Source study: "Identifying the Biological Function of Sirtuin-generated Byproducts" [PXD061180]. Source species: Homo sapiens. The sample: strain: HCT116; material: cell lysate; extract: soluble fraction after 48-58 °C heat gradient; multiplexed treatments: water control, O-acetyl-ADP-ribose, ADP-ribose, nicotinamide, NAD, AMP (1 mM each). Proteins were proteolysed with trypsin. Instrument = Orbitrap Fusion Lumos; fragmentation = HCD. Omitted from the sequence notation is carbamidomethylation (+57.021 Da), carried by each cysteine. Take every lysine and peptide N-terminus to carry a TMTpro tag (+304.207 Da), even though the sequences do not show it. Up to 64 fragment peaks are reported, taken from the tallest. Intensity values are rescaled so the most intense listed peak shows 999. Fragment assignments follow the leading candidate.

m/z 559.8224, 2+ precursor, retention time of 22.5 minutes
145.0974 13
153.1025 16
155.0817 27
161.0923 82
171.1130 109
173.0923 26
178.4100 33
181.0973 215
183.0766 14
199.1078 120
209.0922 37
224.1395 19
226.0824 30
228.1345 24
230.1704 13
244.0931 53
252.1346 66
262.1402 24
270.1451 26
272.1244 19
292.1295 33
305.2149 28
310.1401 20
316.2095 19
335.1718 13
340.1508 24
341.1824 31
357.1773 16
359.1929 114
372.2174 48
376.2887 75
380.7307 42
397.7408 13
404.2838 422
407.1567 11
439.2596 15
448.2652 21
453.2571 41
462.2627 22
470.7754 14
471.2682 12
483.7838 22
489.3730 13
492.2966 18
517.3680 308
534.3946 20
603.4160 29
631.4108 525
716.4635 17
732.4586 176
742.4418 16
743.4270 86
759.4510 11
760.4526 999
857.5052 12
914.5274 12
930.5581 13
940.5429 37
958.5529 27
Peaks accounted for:
- 161.0923: y2 +AA
- 262.1402: y3 +T
- 359.1929: y4 +P
- 404.2838: b1 +V
- 517.3680: b2 +I
- 631.4108: b3 +N
- 760.4526: b4 +E
- 857.5052: b5 +P
- 958.5529: b6 +T
- 341.1824: y4-H2O
- 742.4418: b4-H2O
- 743.4270: b4-NH3
- 940.5429: b6-H2O
- 376.2887: a1
- 489.3730: a2
- 603.4160: a3
- 732.4586: a4
- 930.5581: a6
- 145.0974: TA-CO internal
- 155.0817: TA-H2O internal
- 171.1130: PT-CO internal
- 173.0923: TA internal
- 181.0973: PT-H2O internal
- 199.1078: PT internal
- 226.0824: NE-H2O internal
- 228.1345: IN internal
- 244.0931: NE internal
- 252.1346: PTA-H2O internal
- 270.1451: PTA internal
- 357.1773: INE internal
- 305.2149: tag ion
Peptide call: VINEPTAA, 0.99
Elemental formula: C43[13C]7H84N10[15N]2O16
Explained intensity: 86%
Neutral mass: 1117.630 Da